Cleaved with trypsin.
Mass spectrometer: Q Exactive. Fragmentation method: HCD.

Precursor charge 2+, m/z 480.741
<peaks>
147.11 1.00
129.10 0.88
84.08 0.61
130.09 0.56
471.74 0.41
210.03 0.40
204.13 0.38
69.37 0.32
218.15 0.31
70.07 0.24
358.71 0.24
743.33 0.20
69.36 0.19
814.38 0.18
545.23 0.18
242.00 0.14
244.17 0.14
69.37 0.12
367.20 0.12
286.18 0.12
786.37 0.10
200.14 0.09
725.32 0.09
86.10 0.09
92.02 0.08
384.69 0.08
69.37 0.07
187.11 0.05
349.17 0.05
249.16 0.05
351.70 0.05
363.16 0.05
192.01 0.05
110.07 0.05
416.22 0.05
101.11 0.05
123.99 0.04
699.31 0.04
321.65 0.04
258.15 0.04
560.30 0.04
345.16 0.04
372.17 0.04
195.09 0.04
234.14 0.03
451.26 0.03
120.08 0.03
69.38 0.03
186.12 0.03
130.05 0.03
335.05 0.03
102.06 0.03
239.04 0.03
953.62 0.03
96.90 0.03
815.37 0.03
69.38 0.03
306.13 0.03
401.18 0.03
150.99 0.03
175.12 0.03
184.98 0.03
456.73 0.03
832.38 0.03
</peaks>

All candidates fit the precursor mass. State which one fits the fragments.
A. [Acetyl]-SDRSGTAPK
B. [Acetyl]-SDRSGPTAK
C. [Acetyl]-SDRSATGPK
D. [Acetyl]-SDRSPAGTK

B, [Acetyl]-SDRSGPTAK. b and y ions that find a matching peak: 9 for A, 12 for B, 8 for C and 7 for D.

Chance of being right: 99%
Explained peaks:
- 70.07: imm P
- 84.08: imm K-NH3
- 101.11: imm K
- 102.06: a1
- 129.10: y1-H2O
- 130.05: b1
- 130.09: y1-NH3
- 147.11: y1
- 200.14: y2-H2O
- 218.15: y2
- 321.65: b6 2+
- 358.71: y7 2+
- 363.16: b7-H2O 2+
- 372.17: b7 2+
- 401.18: b3
- 416.22: y8 2+
- 471.74: prec-H2O 2+
- 545.23: b5
- 560.30: y6
- 725.32: b7-H2O
- 743.33: b7
- 786.37: a8
- 814.38: b8